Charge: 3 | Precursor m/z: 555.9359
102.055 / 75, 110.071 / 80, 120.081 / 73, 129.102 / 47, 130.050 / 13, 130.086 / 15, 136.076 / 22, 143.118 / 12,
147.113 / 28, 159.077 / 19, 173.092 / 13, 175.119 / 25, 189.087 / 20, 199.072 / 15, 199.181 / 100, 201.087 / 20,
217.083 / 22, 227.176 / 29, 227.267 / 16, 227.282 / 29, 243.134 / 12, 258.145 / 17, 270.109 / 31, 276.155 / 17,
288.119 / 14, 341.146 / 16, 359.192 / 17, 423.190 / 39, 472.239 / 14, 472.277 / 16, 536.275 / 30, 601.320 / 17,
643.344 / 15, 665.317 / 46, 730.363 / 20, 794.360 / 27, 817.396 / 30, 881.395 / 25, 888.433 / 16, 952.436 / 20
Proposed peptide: LIESAAEASEELM[Oxidation]EK (confident, 99%)
Calculated mass: 1664.7815 Da
Explained intensity: 61%
Backbone bonds with an ion: 9 of 14
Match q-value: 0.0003
Neutral mass: 1664.786 Da
Termini: one end was not made by the enzyme
Order not fixed by the main ion series: E3-E7
Fragment assignments:
102.06,E immonium
129.10,y1-H2O
130.09,y1-NH3
147.11,y1
199.18,a2
227.18,b2
258.15,y2-H2O
270.11,int. ESA-H2O
276.16,y2
288.12,int. ESA
359.19,y3-CH4SO
423.19,y3
472.28,y4-CH4SO
536.28,y4
601.32,y5-CH4SO
665.32,y5
730.36,y6-CH4SO
794.36,y6
817.40,y7-CH4SO
881.40,y7
888.43,y8-CH4SO
952.44,y8

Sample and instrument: Proteolysis was carried out with trypsin. Acquired with HCD fragmentation.